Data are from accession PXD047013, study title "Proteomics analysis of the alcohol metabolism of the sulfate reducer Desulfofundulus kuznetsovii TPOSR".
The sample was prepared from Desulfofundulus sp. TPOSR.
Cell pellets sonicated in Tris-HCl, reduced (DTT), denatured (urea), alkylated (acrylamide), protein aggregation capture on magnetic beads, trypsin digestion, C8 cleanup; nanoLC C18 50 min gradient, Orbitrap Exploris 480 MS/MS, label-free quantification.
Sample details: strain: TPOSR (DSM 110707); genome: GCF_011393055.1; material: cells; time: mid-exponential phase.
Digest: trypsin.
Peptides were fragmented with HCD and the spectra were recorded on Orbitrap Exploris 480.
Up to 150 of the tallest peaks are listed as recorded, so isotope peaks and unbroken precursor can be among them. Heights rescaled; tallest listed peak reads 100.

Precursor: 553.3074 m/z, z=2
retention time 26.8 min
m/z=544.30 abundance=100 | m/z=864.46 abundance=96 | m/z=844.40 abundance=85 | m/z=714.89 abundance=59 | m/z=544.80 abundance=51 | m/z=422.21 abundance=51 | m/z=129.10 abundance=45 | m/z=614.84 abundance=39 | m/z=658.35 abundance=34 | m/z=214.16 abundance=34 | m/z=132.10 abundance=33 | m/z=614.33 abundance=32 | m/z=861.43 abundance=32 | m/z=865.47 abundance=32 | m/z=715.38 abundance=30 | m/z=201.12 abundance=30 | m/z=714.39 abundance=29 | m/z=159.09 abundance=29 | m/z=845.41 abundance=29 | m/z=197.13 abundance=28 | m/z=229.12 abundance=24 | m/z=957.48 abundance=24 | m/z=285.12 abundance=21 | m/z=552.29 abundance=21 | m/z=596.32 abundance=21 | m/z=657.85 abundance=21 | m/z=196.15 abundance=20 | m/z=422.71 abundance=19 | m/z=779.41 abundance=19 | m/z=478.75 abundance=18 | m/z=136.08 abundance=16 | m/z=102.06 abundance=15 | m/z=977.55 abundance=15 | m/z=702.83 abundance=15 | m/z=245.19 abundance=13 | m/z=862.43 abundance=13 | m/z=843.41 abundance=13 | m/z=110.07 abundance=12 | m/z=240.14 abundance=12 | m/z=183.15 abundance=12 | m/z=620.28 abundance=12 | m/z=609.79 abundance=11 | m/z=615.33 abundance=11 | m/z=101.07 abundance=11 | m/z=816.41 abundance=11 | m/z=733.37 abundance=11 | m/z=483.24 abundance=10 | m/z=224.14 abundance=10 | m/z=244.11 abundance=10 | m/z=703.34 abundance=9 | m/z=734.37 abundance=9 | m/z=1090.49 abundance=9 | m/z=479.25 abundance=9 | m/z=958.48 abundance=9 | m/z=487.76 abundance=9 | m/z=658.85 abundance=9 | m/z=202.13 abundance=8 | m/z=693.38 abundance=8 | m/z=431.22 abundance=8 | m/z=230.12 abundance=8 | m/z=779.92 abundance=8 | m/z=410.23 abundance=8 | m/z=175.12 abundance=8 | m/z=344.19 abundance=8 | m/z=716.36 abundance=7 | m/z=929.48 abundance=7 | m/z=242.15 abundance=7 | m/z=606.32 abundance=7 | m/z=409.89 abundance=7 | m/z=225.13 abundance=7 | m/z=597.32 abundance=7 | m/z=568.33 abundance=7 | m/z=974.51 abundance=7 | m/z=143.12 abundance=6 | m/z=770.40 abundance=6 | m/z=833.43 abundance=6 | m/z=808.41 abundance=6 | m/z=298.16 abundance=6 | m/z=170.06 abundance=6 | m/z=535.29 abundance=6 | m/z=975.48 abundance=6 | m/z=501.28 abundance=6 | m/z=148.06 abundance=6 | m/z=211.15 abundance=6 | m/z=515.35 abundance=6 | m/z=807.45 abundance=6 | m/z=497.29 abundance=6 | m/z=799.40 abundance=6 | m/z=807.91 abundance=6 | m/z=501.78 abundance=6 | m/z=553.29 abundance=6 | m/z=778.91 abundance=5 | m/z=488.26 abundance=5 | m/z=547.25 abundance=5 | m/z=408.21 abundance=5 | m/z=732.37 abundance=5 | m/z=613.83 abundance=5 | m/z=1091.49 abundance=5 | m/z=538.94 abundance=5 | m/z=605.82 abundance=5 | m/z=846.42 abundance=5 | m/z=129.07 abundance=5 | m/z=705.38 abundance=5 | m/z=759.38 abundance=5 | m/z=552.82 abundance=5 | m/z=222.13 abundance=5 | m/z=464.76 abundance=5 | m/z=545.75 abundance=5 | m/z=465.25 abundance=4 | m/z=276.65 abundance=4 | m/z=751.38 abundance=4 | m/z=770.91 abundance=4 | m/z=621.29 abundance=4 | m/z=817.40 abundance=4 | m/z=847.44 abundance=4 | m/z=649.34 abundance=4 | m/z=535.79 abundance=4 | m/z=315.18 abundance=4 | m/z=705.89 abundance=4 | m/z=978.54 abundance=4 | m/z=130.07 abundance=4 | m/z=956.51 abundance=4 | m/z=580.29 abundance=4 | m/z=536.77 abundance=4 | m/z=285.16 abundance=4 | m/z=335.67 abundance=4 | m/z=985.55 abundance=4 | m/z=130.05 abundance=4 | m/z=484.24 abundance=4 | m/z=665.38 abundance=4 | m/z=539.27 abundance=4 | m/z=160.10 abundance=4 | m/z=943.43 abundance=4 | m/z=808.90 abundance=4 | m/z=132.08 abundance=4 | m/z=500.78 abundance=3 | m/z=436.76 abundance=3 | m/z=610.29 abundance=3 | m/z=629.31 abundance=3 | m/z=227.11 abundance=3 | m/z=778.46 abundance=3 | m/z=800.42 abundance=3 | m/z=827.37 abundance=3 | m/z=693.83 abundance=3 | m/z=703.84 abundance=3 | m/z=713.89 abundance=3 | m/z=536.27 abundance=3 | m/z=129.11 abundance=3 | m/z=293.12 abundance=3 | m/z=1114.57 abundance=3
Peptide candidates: {"QLGNRYEIL": 0.99}
Modifications: none
Calculated monoisotopic mass: 1104.5928 Da
Cleavages seen: 6 of 8
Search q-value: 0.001
Observed mass: 1104.600 Da
Cleavage: one end was not made by the enzyme
Stretches of unproven order: N4-Y6
Explained peaks: 101.07 is a1 | 102.06 is imm. E | 129.11 is imm. R | 132.10 is y1 | 136.08 is imm. Y | 214.16 is a2 | 224.14 is b2-H2O | 225.13 is b2-NH3 | 242.15 is b2 | 245.19 is y2 | 276.65 is b5-NH3++ | 285.16 is internal LGN | 293.12 is internal YE | 422.21 is b7-H2O++ | 422.71 is b7-H2O++ 13C | 431.22 is b7++ | 478.75 is b8-H2O++ | 479.25 is b8-H2O++ 13C | 487.76 is b8++ | 488.26 is b8++ 13C | 544.30 is parent-H2O++ | 544.80 is parent-H2O++ 13C | 732.37 is b6 | 807.45 is y6 | 833.43 is a7 | 843.41 is b7-H2O | 844.40 is b7-NH3 | 845.41 is b7-NH3 13C | 861.43 is b7 | 862.43 is b7 13C | 864.46 is y7 | 865.47 is y7 13C | 956.51 is b8-H2O | 957.48 is b8-NH3 | 958.48 is b8-NH3 13C | 974.51 is b8 | 977.55 is y8